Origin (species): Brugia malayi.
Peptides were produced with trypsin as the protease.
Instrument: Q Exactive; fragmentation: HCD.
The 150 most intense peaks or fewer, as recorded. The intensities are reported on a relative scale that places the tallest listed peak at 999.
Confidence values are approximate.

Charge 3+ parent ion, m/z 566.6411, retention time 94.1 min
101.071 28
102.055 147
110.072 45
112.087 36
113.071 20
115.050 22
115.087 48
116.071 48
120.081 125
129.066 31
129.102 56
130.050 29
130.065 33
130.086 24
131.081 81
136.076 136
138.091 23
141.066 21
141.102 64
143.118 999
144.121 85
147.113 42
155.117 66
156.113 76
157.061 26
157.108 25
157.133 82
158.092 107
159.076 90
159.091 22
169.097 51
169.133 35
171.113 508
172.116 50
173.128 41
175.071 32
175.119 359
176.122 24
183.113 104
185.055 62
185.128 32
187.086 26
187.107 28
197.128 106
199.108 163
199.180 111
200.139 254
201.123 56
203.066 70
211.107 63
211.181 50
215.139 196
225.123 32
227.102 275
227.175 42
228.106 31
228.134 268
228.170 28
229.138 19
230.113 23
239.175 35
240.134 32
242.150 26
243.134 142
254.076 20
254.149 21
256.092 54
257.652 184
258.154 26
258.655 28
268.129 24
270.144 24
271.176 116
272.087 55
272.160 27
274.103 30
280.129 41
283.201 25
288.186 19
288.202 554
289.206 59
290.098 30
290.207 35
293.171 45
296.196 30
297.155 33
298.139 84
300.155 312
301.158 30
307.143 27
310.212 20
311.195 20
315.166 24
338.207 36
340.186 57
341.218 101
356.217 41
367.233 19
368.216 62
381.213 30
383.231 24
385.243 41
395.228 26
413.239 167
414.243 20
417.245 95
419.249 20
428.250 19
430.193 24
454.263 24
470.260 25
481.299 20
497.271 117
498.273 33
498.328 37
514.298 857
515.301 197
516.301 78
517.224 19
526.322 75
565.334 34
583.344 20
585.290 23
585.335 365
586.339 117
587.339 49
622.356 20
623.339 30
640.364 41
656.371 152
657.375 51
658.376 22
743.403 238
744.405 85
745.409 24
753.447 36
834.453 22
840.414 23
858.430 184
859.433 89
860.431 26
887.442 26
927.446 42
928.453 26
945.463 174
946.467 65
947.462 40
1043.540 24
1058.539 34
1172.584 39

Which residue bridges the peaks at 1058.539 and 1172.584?
gap=114.045; residue=asparagine (N); residue mass=114.043

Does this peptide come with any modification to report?
The answer is no.

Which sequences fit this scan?
GLELINLSDSAAPEIR (99%)

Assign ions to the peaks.
102.055 -> E immonium | 112.087 -> R-NH3 immonium | 131.081 -> SA-CO internal | 141.066 -> SA-H2O internal | 141.102 -> AP-CO internal | 143.118 -> a2 | 144.121 -> a2 isotope | 157.108 -> y1-H2O | 158.092 -> y1-NH3 | 159.076 -> SA internal | 169.097 -> AP internal | 171.113 -> b2 | 172.116 -> b2 isotope | 173.128 -> LS-CO internal | 175.071 -> SD-CO internal | 175.119 -> y1 | 176.122 -> y1 isotope | 183.113 -> LS-H2O internal | 185.055 -> SD-H2O internal | 199.108 -> PE-CO internal | 199.180 -> LI-CO internal | 200.139 -> IN-CO internal | 201.123 -> LS internal | 203.066 -> SD internal | 215.139 -> LE-CO internal | 225.123 -> LE-H2O internal | 227.102 -> PE internal | 227.175 -> LI internal | 228.106 -> PE internal isotope | 228.134 -> IN internal | 229.138 -> IN internal isotope | 230.113 -> SAA internal | 240.134 -> AAP internal | 243.134 -> LE internal | 256.092 -> DSA-H2O internal | 257.652 -> y4++ | 258.154 -> y4++ isotope | 271.176 -> y2-NH3 | 272.087 -> SDS-H2O internal | 272.160 -> a3 | 274.103 -> DSA internal | 280.129 -> APE-H2O internal | 288.202 -> y2 | 289.206 -> y2 isotope | 290.098 -> SDS internal | 293.171 -> y5++ | 297.155 -> NLS-H2O internal | 298.139 -> APE internal | 300.155 -> b3 | 301.158 -> b3 isotope | 315.166 -> NLS internal | 338.207 -> LEL-H2O internal | 340.186 -> PEI internal | 341.218 -> LIN internal | 356.217 -> LEL internal | 385.243 -> a4 | 395.228 -> b4-H2O | 413.239 -> b4 | 414.243 -> b4 isotope | 417.245 -> y3 | 428.250 -> INLS internal | 430.193 -> NLSD internal | 470.260 -> ELIN internal | 497.271 -> y4-NH3 | 498.273 -> y4-NH3 isotope | 498.328 -> a5 | 514.298 -> y4 | 515.301 -> y4 isotope | 516.301 -> y4 2nd isotope | 526.322 -> b5 | 585.335 -> y5 | 586.339 -> y5 isotope | 587.339 -> y5 2nd isotope | 622.356 -> b6-H2O | 623.339 -> b6-NH3 | 640.364 -> b6 | 656.371 -> y6 | 657.375 -> y6 isotope | 658.376 -> y6 2nd isotope | 743.403 -> y7 | 744.405 -> y7 isotope | 745.409 -> y7 2nd isotope | 753.447 -> b7 | 840.414 -> y8-H2O | 858.430 -> y8 | 859.433 -> y8 isotope | 860.431 -> y8 2nd isotope | 927.446 -> y9-H2O | 928.453 -> y9-H2O isotope | 945.463 -> y9 | 946.467 -> y9 isotope | 947.462 -> y9 2nd isotope | 1058.539 -> y10 | 1172.584 -> y11

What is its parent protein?
BMA-SPC-1 (Bma-spc-1, A0A0H5S2L4), residues 1784 to 1799.

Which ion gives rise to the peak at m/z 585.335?
m/z 585.335 corresponds to y5, i.e. the last 5 residues (APEIR), charge 1+.